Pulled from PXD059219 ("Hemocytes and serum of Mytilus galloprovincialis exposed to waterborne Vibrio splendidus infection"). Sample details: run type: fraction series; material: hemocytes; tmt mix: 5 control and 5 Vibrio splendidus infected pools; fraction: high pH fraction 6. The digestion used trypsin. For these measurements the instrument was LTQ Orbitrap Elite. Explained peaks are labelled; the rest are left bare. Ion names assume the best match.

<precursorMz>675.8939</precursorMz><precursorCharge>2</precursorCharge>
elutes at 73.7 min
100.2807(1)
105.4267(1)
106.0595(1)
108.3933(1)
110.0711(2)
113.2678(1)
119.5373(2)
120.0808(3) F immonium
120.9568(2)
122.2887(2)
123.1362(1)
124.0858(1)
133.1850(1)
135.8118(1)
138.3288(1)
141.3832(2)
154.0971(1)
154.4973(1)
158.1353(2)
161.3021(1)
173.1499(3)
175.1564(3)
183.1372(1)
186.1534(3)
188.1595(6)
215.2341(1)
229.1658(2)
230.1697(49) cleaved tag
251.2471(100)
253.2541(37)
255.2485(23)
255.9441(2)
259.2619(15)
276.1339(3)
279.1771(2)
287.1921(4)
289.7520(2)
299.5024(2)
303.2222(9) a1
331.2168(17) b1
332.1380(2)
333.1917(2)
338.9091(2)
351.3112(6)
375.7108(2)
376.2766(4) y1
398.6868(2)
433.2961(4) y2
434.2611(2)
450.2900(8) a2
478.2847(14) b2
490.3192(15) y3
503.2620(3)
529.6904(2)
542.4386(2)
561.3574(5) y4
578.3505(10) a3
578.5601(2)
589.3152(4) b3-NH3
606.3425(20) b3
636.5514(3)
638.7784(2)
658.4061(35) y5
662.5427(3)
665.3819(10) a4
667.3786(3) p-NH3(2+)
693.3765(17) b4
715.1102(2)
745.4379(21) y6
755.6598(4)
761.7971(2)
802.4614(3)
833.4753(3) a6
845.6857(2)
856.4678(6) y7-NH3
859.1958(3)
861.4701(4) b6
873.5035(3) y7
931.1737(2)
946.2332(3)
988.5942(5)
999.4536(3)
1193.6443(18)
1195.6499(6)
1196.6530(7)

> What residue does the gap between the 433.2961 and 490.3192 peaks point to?
The observed gap, 57.0231, agrees with the residue mass of glycine (G), 57.0215.

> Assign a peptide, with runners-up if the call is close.
(tmt)-TFQSPAGGK(tmt) (very strong, 99%)

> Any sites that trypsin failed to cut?
No.

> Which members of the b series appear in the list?
b1, b2, b3, b4 and b6.

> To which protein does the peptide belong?
Nucleolin (MGAL_10B047439, A0A8B6EPX2), residues 403 to 411.